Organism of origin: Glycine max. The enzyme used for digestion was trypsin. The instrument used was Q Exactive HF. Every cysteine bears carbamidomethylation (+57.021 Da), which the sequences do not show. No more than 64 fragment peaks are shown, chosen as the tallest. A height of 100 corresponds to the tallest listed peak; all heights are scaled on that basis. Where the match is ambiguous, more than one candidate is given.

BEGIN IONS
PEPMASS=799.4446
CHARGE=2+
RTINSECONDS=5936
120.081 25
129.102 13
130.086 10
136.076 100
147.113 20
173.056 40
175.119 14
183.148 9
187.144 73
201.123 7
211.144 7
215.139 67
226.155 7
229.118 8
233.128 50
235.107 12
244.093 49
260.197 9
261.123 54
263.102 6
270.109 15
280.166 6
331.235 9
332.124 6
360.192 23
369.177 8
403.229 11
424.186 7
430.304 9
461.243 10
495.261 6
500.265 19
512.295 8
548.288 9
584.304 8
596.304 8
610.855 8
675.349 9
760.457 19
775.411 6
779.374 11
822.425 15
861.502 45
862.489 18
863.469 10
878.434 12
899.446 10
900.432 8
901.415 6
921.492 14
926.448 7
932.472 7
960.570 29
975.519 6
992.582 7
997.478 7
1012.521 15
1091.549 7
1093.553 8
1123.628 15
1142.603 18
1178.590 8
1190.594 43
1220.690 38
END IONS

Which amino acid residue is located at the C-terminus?
K (lysine).

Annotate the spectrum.
147.11 y1 +K | 260.20 y2 +I | 331.24 y3 +A | 430.30 y4 +V | 760.46 y8 | 861.50 y9 +T | 960.57 y10 +V | 1123.63 y11 +Y | 1220.69 y12 +P | 610.86 y12++ | 215.14 b2 +TL | 129.10 y1-H2O | 130.09 y1-NH3 | 360.19 b3-H2O | 187.14 a2 | 201.12 internal VT | 233.13 internal YP-CO | 261.12 internal YP | 424.19 internal YPY | 461.24 internal PYVT | 136.08 immonium Y

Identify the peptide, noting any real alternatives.
TLYPYVTGSSVVAIK (99%)

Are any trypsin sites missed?
Count: 0.